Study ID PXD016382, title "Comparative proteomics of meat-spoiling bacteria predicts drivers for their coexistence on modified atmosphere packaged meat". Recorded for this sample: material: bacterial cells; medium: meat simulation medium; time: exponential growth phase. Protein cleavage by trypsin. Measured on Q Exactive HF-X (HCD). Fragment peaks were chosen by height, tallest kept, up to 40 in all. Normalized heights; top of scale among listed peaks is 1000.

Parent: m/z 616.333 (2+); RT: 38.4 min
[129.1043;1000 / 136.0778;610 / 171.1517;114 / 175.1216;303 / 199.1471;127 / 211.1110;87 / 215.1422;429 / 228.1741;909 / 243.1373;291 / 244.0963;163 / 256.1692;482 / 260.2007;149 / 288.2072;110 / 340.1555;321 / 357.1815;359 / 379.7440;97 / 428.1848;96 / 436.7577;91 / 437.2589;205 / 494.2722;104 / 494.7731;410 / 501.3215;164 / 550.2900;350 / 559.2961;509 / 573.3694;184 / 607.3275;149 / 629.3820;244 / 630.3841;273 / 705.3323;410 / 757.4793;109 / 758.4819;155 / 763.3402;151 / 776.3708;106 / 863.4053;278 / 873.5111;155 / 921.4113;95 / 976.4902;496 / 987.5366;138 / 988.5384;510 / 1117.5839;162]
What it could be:
1. [Carbamidomethyl]-VVISAPASGDMK (confidence 0.30)
2. something unlisted (confidence 0.70)
Interpreted peaks: a1 = 129.1043, a2 = 228.1741, b2 = 256.1692, int(PASGD) = 428.1848, precursor-H2O++ = 607.3275, y7 = 705.3323, y8 = 776.3708, y9 = 863.4053, y10 = 976.4902